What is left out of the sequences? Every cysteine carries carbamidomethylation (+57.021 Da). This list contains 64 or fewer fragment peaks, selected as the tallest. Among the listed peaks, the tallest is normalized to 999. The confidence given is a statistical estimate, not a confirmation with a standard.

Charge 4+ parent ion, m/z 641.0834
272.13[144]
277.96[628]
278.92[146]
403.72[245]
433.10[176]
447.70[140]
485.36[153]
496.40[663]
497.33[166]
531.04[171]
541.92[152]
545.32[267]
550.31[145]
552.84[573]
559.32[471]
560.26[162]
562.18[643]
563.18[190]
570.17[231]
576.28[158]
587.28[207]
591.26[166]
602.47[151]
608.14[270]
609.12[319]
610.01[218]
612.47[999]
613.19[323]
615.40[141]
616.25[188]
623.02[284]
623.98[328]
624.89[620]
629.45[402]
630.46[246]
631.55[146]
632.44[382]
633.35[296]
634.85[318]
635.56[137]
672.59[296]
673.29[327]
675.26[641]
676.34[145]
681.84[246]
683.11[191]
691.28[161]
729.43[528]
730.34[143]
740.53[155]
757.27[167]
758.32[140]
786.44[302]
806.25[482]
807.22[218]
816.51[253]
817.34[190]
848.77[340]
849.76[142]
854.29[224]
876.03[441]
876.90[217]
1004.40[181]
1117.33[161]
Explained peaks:
mz,ion
629.45,y6
757.27,y7
447.70,y8^2
541.92,y10^2
591.26,y11^2
673.29,y12^2
729.43,y13^2
570.17,y15^3
613.19,y16^3
632.44,y17^3
496.40,b9^2
552.84,b10^2
609.12,b11^2
691.28,b12^2
740.53,b13^2
272.13,y2 or b2
854.29,b8 or y15^2
Call: DRPSLVGEHLIYVSTHQNSGVPR (confidence 99%)
Formula: C111H177N35O35 | Error: -4.0 ppm | Cleavages seen: 11 of 22 | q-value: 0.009 | Neutral mass: 2560.304 Da

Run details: Proteins were digested with trypsin. Spectra were acquired by CID fragmentation. Fragment masses are of low resolution, good to about 0.5 m/z.